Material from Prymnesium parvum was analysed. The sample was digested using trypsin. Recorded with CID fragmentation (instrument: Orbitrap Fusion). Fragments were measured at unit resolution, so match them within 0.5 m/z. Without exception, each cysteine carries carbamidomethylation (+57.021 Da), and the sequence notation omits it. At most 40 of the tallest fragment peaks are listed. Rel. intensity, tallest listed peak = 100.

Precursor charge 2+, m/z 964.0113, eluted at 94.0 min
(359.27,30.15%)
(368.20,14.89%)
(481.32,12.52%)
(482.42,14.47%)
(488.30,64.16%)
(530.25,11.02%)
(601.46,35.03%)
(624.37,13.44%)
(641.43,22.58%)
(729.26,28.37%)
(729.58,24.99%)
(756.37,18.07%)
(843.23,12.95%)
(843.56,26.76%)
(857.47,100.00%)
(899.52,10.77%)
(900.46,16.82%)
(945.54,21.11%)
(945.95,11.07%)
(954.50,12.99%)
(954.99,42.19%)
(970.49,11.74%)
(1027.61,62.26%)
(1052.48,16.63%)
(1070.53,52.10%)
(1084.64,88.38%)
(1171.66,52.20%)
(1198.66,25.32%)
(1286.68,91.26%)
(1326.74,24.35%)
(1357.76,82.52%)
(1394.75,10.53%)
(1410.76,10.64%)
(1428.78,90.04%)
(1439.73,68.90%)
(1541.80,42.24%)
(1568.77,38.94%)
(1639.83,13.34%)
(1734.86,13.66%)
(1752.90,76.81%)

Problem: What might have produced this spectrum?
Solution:
1. NATVIAADSGGLQQIEALR (0.99)

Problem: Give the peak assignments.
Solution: 359.27 is y3, 368.20 is b4-H2O, 481.32 is b5-H2O, 482.42 is b5-NH3, 488.30 is y4, 601.46 is y5, 624.37 is b7-NH3, 641.43 is b7, 729.26 is y6, 756.37 is b8, 843.56 is b9, 857.47 is y7, 900.46 is b10, 954.99 is precursor-H2O++, 970.49 is y8, 1027.61 is y9, 1052.48 is b12-H2O, 1070.53 is b12, 1084.64 is y10, 1171.66 is y11, 1198.66 is b13, 1286.68 is y12, 1326.74 is b14, 1357.76 is y13, 1410.76 is y14-H2O, 1428.78 is y14, 1439.73 is b15, 1541.80 is y15, 1568.77 is b16, 1639.83 is b17, 1734.86 is b18-H2O, 1752.90 is b18

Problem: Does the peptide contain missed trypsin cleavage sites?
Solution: Missed cleavages: none.

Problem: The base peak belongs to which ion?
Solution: m/z 857.47 is due to y7, that is, the last 7 residues (QQIEALR), charge 1+.

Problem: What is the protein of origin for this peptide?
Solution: cGMP-dependent protein kinase (AB1Y20_003056, A0AB34JCB7), residues 294 to 312.

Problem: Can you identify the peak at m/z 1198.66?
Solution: The annotation at m/z 1198.66 is b13, which stands for the first 13 residues (NATVIAADSGGLQ), charge 1+.